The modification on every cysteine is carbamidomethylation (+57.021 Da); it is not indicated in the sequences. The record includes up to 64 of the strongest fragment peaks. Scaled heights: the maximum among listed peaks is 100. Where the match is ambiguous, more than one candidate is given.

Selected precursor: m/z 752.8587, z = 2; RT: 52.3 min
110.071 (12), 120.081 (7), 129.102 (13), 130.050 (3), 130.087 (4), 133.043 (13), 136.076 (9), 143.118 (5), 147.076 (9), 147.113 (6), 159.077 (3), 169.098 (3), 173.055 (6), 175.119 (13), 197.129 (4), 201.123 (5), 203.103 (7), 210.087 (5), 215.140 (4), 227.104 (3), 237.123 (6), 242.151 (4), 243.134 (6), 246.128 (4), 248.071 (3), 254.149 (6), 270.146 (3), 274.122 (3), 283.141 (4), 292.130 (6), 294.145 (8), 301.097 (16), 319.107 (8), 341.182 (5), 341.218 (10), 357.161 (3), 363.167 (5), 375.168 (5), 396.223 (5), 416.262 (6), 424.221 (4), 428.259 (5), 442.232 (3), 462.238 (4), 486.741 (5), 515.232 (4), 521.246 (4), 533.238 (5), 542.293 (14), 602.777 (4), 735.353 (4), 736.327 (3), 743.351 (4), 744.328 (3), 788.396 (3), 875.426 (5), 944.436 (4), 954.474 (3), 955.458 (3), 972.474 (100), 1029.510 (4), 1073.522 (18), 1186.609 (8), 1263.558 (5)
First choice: ASCLTPSGAEDLQR
Match confidence: very strong, 99%
Other candidates: nothing close
Mods: only the fixed ones | Error: +2.7 ppm | Share of listed intensity explained: 50% | Cleavages seen: 8 of 13 | Source protein: Retinol dehydrogenase 5 (RDH5, Q27979) | Peptide ends: one end was not made by the enzyme
Assignments:
110.071 12 unknown
120.081 7 unknown
129.102 13 unknown
130.050 3 unknown
130.087 4 unknown
133.043 13 imm C(cam)
136.076 9 unknown
143.118 5 unknown
147.076 9 unknown
147.113 6 unknown
159.077 3 b2
169.098 3 unknown
173.055 6 unknown
175.119 13 y1
197.129 4 int. LT-18
201.123 5 unknown
203.103 7 unknown
210.087 5 unknown
215.140 4 int. LT
227.104 3 unknown
237.123 6 unknown
242.151 4 int. LQ
243.134 6 unknown
246.128 4 int. CL-28
248.071 3 int. SC
254.149 6 unknown
270.146 3 unknown
274.122 3 int. CL
283.141 4 unknown
292.130 6 unknown
294.145 8 unknown
301.097 16 b3-18
319.107 8 b3
341.182 5 unknown
341.218 10 unknown
357.161 3 int. CLT-18
363.167 5 unknown
375.168 5 int. CLT
396.223 5 unknown
416.262 6 y3
424.221 4 unknown
428.259 5 unknown
442.232 3 unknown
462.238 4 unknown
486.741 5 y9(2+)
515.232 4 b5-18
521.246 4 unknown
533.238 5 b5
542.293 14 unknown
602.777 4 unknown
735.353 4 unknown
736.327 3 unknown
743.351 4 unknown
744.328 3 unknown
788.396 3 y7
875.426 5 y8
944.436 4 unknown
954.474 3 unknown
955.458 3 unknown
972.474 100 y9
1029.510 4 unknown
1073.522 18 y10
1186.609 8 y11
1263.558 5 unknown

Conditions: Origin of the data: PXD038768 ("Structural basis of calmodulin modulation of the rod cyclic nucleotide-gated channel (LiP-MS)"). Species sampled: Bos taurus. Limited proteolysis coupled to mass spectrometry (LiP-MS) was used to map structural changes in the rod cyclic nucleotide-gated channel when it binds calmodulin, directly in native bovine rod outer segment membranes. Membrane suspensions were incubated with increasing amounts of calmodulin (0-3 ug) and briefly digested with proteinase K (LiP), or mock-treated with water as trypsin-only controls, in quadruplicates. Sample conditions: material: rod outer segment membranes. The proteins underwent trypsin digestion. Peptides were fragmented with HCD and the spectra were recorded on Orbitrap Exploris 480.